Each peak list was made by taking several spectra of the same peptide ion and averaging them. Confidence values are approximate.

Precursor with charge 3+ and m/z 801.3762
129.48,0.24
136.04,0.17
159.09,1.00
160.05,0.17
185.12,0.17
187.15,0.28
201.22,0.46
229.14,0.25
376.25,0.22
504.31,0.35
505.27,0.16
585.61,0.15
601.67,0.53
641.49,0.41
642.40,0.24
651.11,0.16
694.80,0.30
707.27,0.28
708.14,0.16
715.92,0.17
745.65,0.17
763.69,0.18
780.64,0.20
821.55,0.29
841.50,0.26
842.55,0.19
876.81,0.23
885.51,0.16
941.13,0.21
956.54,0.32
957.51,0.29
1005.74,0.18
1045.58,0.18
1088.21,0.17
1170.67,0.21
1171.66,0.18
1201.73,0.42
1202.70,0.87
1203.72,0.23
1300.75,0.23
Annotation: y5 (504.31); y6 (641.49); y8 (841.50); y9 (956.54); y11 (1170.67); y13²⁺ (707.27); y14²⁺ (763.69); b2 (229.14); a2 (201.22); y3 or b3 (376.25); b16-H2O²⁺ or y17-NH3²⁺ (941.13); y11 iso1 (1171.66)
Candidate sequences:
1. DIM[Oxidation]EEQDLLETLDSLHGANSR (prob. 99%)
Molecular formula: C98H160N28O40S
Matched intensity: 30%
Bonds covered: 8 of 20

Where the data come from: The origin of the sample is Zea mays. Fragmentation type: HCD. Low-resolution MS/MS; allow 0.5 m/z on fragment masses.